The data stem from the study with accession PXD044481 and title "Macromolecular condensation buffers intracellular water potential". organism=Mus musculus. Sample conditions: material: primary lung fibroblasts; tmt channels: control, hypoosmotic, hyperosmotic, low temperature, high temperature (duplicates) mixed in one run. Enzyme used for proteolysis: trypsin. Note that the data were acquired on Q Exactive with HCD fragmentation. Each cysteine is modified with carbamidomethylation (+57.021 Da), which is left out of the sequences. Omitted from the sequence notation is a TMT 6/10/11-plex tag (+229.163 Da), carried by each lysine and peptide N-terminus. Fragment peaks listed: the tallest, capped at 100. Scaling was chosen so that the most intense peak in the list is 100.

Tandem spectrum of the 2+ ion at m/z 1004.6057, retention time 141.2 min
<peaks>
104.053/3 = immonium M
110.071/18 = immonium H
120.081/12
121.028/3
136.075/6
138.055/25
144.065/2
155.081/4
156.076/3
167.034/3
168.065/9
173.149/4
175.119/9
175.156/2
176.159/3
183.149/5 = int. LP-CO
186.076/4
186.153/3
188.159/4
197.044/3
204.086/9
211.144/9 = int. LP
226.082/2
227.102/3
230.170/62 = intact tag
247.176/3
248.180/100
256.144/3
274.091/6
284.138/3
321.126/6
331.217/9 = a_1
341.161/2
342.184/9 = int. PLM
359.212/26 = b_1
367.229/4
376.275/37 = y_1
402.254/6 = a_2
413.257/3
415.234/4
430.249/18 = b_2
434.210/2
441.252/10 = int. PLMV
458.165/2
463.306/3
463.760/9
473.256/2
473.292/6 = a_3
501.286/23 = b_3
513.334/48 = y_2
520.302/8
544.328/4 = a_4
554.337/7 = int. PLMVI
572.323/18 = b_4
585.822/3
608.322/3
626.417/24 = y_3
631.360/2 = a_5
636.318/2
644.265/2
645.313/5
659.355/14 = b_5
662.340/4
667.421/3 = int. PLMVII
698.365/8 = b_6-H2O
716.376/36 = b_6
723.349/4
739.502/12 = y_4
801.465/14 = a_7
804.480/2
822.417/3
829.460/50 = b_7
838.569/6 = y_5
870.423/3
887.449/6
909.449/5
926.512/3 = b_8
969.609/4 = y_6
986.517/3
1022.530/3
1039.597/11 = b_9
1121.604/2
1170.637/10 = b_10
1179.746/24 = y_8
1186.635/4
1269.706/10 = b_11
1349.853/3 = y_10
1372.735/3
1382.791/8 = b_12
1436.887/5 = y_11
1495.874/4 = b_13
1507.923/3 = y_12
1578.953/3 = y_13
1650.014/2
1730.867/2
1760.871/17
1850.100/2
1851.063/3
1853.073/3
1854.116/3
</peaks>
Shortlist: {"EAAASGLPLMVIIHK": 0.99}
PTMs: only the fixed ones
Elemental formula: C86[13C]8H160N20[15N]2O23S
Monoisotopic mass: 2007.1956 Da
Mass error: +0.6 ppm
Backbone bonds with an ion: 14 of 14
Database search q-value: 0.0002
Species: Mus musculus
Stretches of unproven order: none